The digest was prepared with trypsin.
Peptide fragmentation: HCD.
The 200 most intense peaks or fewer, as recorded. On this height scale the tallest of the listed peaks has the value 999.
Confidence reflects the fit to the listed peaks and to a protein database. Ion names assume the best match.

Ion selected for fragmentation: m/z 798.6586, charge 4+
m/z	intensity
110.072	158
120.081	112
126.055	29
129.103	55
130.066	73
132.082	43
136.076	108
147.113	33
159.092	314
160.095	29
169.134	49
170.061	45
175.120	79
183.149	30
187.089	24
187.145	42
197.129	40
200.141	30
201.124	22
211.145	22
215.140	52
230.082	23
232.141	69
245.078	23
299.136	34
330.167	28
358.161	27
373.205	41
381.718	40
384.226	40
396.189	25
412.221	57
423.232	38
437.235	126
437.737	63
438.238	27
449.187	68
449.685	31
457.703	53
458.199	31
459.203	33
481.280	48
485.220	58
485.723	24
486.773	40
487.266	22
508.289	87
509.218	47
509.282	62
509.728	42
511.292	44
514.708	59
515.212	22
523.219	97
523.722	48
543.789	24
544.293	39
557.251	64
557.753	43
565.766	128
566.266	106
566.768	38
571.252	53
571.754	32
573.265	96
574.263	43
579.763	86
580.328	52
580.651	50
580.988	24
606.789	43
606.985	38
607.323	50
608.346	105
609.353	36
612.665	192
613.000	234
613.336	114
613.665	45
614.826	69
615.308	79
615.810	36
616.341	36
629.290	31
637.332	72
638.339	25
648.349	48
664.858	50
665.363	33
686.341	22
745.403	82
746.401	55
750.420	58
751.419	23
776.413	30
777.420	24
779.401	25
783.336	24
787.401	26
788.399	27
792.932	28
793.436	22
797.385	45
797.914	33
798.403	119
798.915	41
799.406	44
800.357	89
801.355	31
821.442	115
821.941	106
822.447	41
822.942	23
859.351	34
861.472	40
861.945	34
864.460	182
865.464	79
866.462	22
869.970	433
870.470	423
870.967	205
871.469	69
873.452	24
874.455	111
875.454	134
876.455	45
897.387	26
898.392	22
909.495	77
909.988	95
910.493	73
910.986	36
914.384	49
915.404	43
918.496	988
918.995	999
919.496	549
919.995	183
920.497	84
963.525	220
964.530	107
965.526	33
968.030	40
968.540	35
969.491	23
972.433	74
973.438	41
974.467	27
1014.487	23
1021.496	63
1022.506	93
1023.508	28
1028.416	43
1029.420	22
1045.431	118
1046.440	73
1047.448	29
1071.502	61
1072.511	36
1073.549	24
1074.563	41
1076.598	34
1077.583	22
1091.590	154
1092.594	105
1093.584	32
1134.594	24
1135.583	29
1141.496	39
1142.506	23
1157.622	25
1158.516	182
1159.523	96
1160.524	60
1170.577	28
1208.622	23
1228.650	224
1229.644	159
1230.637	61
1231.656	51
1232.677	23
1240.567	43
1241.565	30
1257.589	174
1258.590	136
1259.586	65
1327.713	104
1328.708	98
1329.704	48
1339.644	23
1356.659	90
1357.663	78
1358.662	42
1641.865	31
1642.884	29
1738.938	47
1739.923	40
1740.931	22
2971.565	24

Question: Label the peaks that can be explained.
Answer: 175.120 is y(1) +R, 232.141 is y(2) +G, 508.289 is y(4) +YL, 637.332 is y(5) +E, 750.420 is y(6) +L, 864.460 is y(7) +N, 963.525 is y(8) +V, 1091.590 is y(9) +Q, 1228.650 is y(10) +H, 614.826 is y(10)^2+, 1327.713 is y(11) +V, 792.932 is y(14)^2+ +SGI, 1641.865 is y(15) +G, 821.442 is y(15)^2+, 1738.938 is y(16) +P, 869.970 is y(16)^2+, 918.496 is y(17)^2+ +P, 612.665 is y(17)^3+, 968.030 is y(18)^2+ +V, 800.357 is b(7), 914.384 is b(8) +N, 457.703 is b(8)^2+, 1045.431 is b(9) +M, 523.219 is b(9)^2+, 1158.516 is b(10) +L, 579.763 is b(10)^2+, 1257.589 is b(11) +V, 629.290 is b(11)^2+, 1356.659 is b(12) +V, 1074.563 is y(9)-NH3, 909.495 is y(17)-H2O^2+, 909.988 is y(17)-NH3^2+, 449.187 is b(8)-NH3^2+, 1028.416 is b(9)-NH3, 514.708 is b(9)-NH3^2+, 1141.496 is b(10)-NH3, 571.252 is b(10)-NH3^2+, 1240.567 is b(11)-NH3, 1339.644 is b(12)-NH3, 169.134 is internal-VP-CO, 197.129 is internal-VP, 299.136 is internal-PGSG, 396.189 is internal-PPGSG, 412.221 is internal-PGSGI, 511.292 is internal-PGSGIV, 110.072 is imm(H), 120.081 is imm(F), 136.076 is imm(Y), 159.092 is imm(W), 160.095 is imm(W) isotope, 449.685 is b(8)-NH3^2+ isotope, 515.212 is b(9)-NH3^2+ isotope, 523.722 is b(9)^2+ isotope, 571.754 is b(10)-NH3^2+ isotope, 613.000 is y(17)^3+ isotope, 613.336 is y(17)^3+ 2nd isotope, 613.665 is y(17)^3+ 3rd isotope, 638.339 is y(5) isotope, 751.419 is y(6) isotope, 793.436 is y(14)^2+ isotope, 801.355 is b(7) isotope, 821.941 is y(15)^2+ isotope, 822.447 is y(15)^2+ 2nd isotope, 822.942 is y(15)^2+ 3rd isotope, 865.464 is y(7) isotope, 866.462 is y(7) 2nd isotope, 870.470 is y(16)^2+ isotope, 870.967 is y(16)^2+ 2nd isotope, 871.469 is y(16)^2+ 3rd isotope, 910.493 is y(17)-NH3^2+ isotope, 910.986 is y(17)-NH3^2+ 2nd isotope, 918.995 is y(17)^2+ isotope, 919.496 is y(17)^2+ 2nd isotope, 919.995 is y(17)^2+ 3rd isotope, 964.530 is y(8) isotope, 965.526 is y(8) 2nd isotope, 968.540 is y(18)^2+ isotope, 1029.420 is b(9)-NH3 isotope, 1046.440 is b(9) isotope, 1047.448 is b(9) 2nd isotope, 1092.594 is y(9) isotope, 1142.506 is b(10)-NH3 isotope, 1159.523 is b(10) isotope, 1160.524 is b(10) 2nd isotope, 1229.644 is y(10) isotope, 1230.637 is y(10) 2nd isotope, 1241.565 is b(11)-NH3 isotope, 1258.590 is b(11) isotope, 1259.586 is b(11) 2nd isotope, 1328.708 is y(11) isotope, 1329.704 is y(11) 2nd isotope, 1357.663 is b(12) isotope, 1358.662 is b(12) 2nd isotope

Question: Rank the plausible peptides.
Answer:
- WGSNAFHNMLVVPPGSGIVHQVNLEYLGR [0.99]

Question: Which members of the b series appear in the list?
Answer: b7, b8, b9, b10, b11 and b12.

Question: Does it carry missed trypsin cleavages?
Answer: Zero.

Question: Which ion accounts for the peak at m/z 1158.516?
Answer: Peak at m/z 1158.516, assigned b(10): the first 10 residues (WGSNAFHNML), charge 1+.